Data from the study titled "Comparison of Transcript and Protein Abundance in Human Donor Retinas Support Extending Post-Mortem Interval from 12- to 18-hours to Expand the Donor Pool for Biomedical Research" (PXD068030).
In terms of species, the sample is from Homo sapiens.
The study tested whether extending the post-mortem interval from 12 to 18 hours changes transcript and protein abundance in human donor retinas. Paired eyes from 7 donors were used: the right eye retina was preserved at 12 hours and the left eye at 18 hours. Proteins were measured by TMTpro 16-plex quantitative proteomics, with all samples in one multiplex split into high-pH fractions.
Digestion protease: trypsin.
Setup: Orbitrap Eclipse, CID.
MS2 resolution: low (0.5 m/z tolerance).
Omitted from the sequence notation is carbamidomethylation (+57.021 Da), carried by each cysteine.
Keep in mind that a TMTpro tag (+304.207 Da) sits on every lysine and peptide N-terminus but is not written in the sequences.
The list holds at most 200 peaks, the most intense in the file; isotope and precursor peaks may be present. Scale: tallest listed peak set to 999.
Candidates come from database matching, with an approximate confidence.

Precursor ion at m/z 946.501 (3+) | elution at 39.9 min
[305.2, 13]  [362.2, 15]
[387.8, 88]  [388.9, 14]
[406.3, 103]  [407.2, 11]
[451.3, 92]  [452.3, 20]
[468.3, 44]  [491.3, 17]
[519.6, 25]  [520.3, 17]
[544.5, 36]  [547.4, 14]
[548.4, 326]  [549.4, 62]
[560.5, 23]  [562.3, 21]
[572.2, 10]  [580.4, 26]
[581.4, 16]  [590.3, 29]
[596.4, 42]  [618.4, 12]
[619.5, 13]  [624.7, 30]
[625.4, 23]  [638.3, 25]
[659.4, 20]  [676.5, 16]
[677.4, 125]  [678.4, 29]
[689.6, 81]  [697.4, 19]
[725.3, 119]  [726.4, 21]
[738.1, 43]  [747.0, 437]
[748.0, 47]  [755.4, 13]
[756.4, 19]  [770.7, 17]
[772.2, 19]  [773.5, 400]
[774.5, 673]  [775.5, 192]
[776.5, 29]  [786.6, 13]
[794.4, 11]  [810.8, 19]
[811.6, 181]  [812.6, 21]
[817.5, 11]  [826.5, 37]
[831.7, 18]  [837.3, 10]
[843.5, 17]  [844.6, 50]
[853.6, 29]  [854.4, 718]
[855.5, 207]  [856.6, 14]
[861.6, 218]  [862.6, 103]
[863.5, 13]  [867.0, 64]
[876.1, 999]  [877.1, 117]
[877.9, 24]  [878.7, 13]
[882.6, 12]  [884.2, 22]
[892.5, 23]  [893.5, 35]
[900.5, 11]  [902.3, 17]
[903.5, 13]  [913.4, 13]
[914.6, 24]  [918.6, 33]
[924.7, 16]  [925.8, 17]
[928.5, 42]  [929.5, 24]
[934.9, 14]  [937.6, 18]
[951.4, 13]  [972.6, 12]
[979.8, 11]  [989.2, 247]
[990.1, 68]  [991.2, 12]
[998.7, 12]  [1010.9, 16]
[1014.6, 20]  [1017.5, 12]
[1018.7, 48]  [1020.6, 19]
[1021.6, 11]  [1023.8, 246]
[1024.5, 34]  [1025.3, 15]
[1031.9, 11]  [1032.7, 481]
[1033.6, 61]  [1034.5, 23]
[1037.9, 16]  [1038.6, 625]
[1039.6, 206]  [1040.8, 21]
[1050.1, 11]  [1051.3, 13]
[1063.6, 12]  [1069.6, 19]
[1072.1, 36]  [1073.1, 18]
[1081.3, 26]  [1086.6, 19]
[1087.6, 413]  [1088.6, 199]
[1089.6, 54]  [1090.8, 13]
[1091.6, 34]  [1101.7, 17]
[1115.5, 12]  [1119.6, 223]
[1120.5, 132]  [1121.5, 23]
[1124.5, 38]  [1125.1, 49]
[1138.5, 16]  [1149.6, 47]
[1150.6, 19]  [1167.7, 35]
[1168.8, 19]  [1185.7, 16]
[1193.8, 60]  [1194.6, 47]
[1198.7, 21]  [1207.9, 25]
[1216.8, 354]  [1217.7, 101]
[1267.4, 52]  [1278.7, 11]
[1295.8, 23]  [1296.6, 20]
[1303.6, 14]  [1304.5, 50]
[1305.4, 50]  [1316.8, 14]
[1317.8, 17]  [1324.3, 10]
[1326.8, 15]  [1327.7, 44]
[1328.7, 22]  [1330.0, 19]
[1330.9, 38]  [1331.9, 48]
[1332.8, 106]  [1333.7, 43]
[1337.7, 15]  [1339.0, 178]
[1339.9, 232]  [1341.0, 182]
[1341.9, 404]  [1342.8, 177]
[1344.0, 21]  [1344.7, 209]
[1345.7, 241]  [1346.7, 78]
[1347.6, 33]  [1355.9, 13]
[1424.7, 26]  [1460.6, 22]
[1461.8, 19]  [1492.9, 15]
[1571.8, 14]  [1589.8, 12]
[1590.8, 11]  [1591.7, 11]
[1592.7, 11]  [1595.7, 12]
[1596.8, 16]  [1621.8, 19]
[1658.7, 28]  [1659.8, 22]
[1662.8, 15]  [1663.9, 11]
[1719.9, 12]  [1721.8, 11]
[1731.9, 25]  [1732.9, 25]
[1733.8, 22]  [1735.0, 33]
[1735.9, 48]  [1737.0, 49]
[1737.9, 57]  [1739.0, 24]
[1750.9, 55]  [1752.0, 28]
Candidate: TPSPKEEDEEPESPPEK (0.99)
PTMs: only the fixed ones | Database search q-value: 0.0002 | Protein match: Nuclear ubiquitous casein and cyclin-dependent kinase substrate 1 (NUCKS1, Q9H1E3) | Protein positions: 202-218
Labelled peaks: 451.3: y1, 580.4: y2, 677.4: y3, 774.5: y4, 387.8: y4^2+, 861.6: y5, 1087.6: y7, 1345.7: y9, 1460.6: y10, 1216.8: y16^2+, 406.3: b1, 590.3: b3, 689.6: b7^2+, 747.0: b8^2+, 811.6: b9^2+, 1750.9: b10, 876.1: b10^2+, 989.2: b12^2+, 1032.7: b13^2+, 1198.7: y8-H2O, 1327.7: y9-H2O, 1023.8: b13-H2O^2+, 407.2: b1 isotope, 452.3: y1 isotope, 678.4: y3 isotope, 775.5: y4 isotope, 862.6: y5 isotope, 1088.6: y7 isotope, 1346.7: y9 isotope, 1461.8: y10 isotope, 1752.0: b10 isotope